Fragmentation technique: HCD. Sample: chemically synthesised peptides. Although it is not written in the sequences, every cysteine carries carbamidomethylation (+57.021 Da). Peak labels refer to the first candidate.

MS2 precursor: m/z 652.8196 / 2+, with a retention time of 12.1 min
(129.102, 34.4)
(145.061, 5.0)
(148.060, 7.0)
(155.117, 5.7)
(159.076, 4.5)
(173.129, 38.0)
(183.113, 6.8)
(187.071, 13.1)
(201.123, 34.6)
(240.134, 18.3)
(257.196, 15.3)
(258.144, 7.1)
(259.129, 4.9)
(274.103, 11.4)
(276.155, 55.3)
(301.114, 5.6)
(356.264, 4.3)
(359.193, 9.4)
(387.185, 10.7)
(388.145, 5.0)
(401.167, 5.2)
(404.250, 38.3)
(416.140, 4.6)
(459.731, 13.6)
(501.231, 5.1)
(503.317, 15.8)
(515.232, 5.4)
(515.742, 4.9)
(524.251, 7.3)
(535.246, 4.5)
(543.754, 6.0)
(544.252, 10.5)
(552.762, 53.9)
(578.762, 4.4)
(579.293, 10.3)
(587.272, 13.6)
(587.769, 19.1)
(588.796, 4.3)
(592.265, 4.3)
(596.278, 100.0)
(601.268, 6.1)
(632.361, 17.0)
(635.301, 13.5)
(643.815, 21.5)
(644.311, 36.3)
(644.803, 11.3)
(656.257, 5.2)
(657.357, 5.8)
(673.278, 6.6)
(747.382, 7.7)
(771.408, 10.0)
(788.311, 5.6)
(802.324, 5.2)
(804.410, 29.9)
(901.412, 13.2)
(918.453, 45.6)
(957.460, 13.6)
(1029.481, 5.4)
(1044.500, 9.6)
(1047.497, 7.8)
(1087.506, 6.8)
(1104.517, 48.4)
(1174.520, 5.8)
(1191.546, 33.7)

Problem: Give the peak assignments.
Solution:
y1	148.060
y2	276.155
y3	404.250
y4	503.317
y5	632.361
y6	747.382
y7	804.410
y8	918.453
y8^2	459.731
y9	1047.497
y9^2	524.251
y10	1104.517
y10^2	552.762
y11	1191.546
y11^2	596.278
b2	201.123
b3	258.144
b4	387.185
b5	501.231
b7	673.278
b8	802.324
b10	1029.481
b11^2	579.293
y2-17	259.129
y9-17^2	515.742
y10-18^2	543.754
y10-17^2	544.252
y11-17	1174.520
y11-18^2	587.272
y11-17^2	587.769
b2-18	183.113
b3-18	240.134
b7-17	656.257
a2	173.129
a4	359.193
precursor-18^2	643.815
precursor-17^2	644.311
internal-SG	145.061
internal-GE-28	159.076
internal-GE	187.071
internal-KK	257.196
internal-SGE	274.103
internal-GEN	301.114
internal-VKK	356.264
internal-SGEN	388.145
internal-GDEV	401.167
internal-ENGD	416.140

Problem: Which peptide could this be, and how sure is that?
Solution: LSGENGDEVKKE
Probability: 99%

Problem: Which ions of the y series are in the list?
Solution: y1, y2, y3, y4, y5, y6, y7, y8, y9, y10 and y11.